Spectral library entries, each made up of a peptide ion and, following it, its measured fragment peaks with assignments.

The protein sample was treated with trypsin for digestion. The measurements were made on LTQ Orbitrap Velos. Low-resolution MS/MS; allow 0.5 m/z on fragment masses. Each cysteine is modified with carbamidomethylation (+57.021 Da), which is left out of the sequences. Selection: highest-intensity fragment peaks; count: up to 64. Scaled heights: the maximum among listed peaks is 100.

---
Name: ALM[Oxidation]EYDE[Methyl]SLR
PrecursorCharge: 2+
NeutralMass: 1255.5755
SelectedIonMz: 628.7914
masses: [277.1,332.1,375.3,461.2,470.3,499.3,504.8,516.3,518.4,519.4,527.6,528.4,536.9,551.6,552.4,555.4,563.4,564.4,565.3,578.1,583.3,584.4,585.4,587.5,590.4,593.4,596.6,597.4,598.5,599.5,600.5,601.6,605.1,606.1,607.1,608.1,609.4,610.5,611.4,612.5,613.5,614.5,615.6,616.6,618.6,619.5,620.4,633.3,634.3,699.4,700.4,701.4,739.2,740.3,778.4,779.4,796.4,797.4,882.2,925.4,926.4,1055.5,1072.5,1073.4]
heights: [4,8,11,9,4,4,5,6,16,6,7,6,100,12,6,7,27,11,5,4,12,6,8,4,4,12,15,10,7,4,4,6,5,11,7,4,16,20,16,9,8,5,7,11,26,27,7,20,7,4,7,4,11,4,6,6,29,10,7,41,19,5,15,6]
annotation: [null,"b3","y3","b4",null,null,null,null,"y4","y4 M+1",null,null,"y8^2",null,null,null,null,null,null,null,null,null,null,null,null,"y9^2",null,null,null,null,null,null,null,null,null,null,null,null,null,null,null,null,null,null,null,null,null,"y5","y5 M+1",null,null,null,"b6","b6 M+1","y6-18",null,"y6","y6 M+1","b7","y7","y7 M+1","y8-17","y8","y8 M+1"]
P(correct): 0.90